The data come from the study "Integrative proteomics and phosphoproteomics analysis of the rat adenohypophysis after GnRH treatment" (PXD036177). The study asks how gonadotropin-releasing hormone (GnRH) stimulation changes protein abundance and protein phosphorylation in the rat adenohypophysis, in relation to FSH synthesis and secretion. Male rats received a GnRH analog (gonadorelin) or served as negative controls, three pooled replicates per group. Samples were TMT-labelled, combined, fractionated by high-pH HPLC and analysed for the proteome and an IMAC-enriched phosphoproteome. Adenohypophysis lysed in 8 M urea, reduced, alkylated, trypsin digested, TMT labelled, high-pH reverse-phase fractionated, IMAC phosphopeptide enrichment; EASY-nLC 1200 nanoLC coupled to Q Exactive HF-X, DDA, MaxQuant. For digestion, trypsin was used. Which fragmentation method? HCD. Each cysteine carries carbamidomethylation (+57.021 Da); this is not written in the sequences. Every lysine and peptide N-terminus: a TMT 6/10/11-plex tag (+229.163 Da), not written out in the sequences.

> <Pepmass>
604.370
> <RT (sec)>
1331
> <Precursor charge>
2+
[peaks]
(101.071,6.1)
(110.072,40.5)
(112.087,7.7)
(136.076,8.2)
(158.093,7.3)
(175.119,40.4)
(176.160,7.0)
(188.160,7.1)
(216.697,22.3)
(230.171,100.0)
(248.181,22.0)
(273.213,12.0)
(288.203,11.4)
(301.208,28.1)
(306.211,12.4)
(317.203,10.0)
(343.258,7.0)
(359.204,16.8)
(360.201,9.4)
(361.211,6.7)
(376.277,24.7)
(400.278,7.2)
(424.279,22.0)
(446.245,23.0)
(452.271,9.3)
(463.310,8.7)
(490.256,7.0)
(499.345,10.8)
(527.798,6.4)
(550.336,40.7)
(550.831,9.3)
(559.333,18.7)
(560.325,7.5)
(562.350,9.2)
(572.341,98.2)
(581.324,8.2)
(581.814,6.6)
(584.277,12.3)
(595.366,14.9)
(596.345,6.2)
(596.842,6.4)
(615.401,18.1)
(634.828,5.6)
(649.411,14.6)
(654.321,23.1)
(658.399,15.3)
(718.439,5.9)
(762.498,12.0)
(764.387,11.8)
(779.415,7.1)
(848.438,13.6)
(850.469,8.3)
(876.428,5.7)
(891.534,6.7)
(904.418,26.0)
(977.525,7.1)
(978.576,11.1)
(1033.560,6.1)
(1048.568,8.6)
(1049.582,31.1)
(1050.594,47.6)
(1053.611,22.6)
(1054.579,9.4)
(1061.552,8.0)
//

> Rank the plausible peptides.
SEIVSSK 99%

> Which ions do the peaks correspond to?
230.171 [tag ion] | 317.203 [b1] | 376.277 [y1] | 446.245 [b2] | 463.310 [y2] | 550.336 [y3] | 559.333 [b3] | 595.366 [p-H2O(2+)] | 649.411 [y4] | 658.399 [b4] | 762.498 [y5] | 891.534 [y6]